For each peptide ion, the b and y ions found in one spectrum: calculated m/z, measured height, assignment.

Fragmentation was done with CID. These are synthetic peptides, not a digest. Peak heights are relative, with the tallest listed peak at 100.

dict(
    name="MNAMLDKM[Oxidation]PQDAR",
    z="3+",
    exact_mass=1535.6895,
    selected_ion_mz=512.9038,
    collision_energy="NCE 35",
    mz=np.array([175.12, 181.10, 245.12, 246.09, 246.16, 293.65, 317.13, 361.18, 367.17, 431.22, 448.17, 476.21, 488.73, 489.24, 545.27, 561.25, 586.29, 610.79, 646.28, 646.31, 676.28, 681.80, 703.33, 733.33, 804.37, 861.42, 951.41, 976.45, 1291.55, 1291.61]),
    int=np.array([8, 1, 3, 32, 32, 8, 19, 5, 10, 20, 22, 14, 46, 11, 80, 6, 30, 46, 100, 100, 7, 9, 35, 4, 8, 8, 4, 1, 1, 1]),
    annotation=["y1", "y3^2", "y4^2", "b2", "y2", "y5^2", "b3", "y3", "y6^2", "y7^2", "b4", "b8^2", "y8^2", "y4", "y9^2", "b5", "y5", "y10^2", "b11^2", "y11^2", "b6", "b12^2", "y12^2", "y6", "b7", "y7", "b8", "y8", "b11", "y11"]
)

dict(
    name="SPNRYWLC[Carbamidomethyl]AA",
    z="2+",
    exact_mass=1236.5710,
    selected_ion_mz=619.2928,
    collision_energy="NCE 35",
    mz=np.array([185.09, 299.14, 321.12, 402.69, 434.21, 455.24, 527.25, 539.25, 574.77, 620.29, 783.35, 804.38, 917.46, 939.45, 1053.49, 1077.49, 1148.53, 1150.55]),
    int=np.array([1, 1, 35, 1, 16, 11, 1, 60, 100, 1, 2, 37, 69, 1, 1, 17, 1, 1]),
    annotation=["b2", "b3", "y3", "b6^2", "y4", "b4", "y8^2", "b8^2", "b9^2", "y5", "y6", "b6", "b7", "y7", "y8", "b8", "b9", "y9"]
)

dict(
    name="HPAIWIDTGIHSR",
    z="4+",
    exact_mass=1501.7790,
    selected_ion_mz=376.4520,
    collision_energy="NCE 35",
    mz=np.array([118.06, 133.74, 153.58, 175.12, 190.44, 200.11, 210.12, 224.13, 235.12, 256.65, 262.15, 262.47, 285.16, 300.16, 303.16, 306.16, 335.69, 359.71, 362.19, 393.20, 399.21, 399.88, 417.22, 419.24, 423.56, 443.56, 449.74, 467.74, 496.25, 512.29, 542.78, 569.32, 605.32, 621.32, 670.36, 683.37, 718.40, 785.39, 991.50]),
    int=np.array([1, 1, 1, 1, 1, 1, 1, 1, 1, 1, 2, 2, 2, 28, 31, 4, 10, 13, 35, 100, 2, 1, 1, 19, 1, 1, 71, 1, 1, 1, 12, 1, 24, 1, 1, 1, 1, 1, 1]),
    annotation=["b2^2", "y3^3", "b3^2", "y1", "y5^3", "y3^2", "b4^2", "y6^3", "b2", "y4^2", "y2", "y7^3", "y5^2", "y8^3", "b5^2", "b3", "y6^2", "b6^2", "y9^3", "y7^2", "y3", "y10^3", "b7^2", "b4", "y11^3", "b12^3", "y8^2", "b8^2", "b9^2", "y4", "y9^2", "y5", "b5", "b11^2", "y6", "y12^2", "b6", "y7", "b9"]
)